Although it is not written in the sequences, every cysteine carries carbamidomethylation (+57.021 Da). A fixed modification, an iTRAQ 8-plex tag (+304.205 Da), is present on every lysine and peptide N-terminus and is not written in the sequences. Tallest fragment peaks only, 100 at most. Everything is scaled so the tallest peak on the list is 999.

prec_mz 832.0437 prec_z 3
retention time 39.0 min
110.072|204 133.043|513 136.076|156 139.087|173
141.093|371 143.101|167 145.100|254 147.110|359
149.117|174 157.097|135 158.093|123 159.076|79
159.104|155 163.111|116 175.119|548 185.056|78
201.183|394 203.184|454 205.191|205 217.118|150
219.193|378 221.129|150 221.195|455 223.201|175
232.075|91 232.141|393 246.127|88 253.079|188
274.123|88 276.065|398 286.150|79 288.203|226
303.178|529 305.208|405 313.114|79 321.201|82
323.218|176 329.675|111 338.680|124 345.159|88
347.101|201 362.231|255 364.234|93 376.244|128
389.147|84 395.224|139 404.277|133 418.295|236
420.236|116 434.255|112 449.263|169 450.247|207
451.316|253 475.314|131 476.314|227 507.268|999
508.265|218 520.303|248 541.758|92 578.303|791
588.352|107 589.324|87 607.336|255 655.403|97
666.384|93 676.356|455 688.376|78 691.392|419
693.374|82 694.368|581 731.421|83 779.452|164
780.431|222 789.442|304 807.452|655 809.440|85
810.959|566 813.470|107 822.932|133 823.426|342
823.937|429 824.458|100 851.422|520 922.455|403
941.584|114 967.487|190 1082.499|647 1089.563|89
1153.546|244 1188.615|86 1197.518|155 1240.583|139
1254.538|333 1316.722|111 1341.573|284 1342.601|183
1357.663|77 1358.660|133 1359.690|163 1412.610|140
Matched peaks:
mz,ion
133.043,immonium C(cam)
158.093,y1-NH3
159.076,int. SA
175.119,y1
232.075,int. CA
232.141,y2
246.127,int. IC-CO
274.123,int. IC
276.065,int. CD
286.150,y3-NH3
303.178,y3
345.159,int. ACL
347.101,int. CDA
362.231,b1
389.147,int. ICD
449.263,b2
450.247,y4
507.268,y5
520.303,b3
578.303,y6
589.324,b4-H2O
607.336,b4
676.356,b5-H2O
691.392,y7
694.368,b5
779.452,a6
789.442,b6-H2O
807.452,b6
851.422,y8
922.455,y9
967.487,b7
1082.499,b8
1153.546,b9
1197.518,y11
1240.583,b10
1254.538,y12
1341.573,y13
ID: GSASSICDASGDCACLAGFAGR (0.99)
Modifications: only the fixed ones | Bond coverage: 20 of 21 | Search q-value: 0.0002 | Measured neutral mass: 2493.109 Da | Order taken from the database: D12-C13

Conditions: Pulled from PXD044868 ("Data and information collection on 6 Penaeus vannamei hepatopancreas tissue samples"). Source organism: Penaeus vannamei. Recorded for this sample: material: hepatopancreas; treatment: white spot syndrome virus infection; time: 12 h post infection. Protein digestion was performed with trypsin. MS used: Q Exactive HF.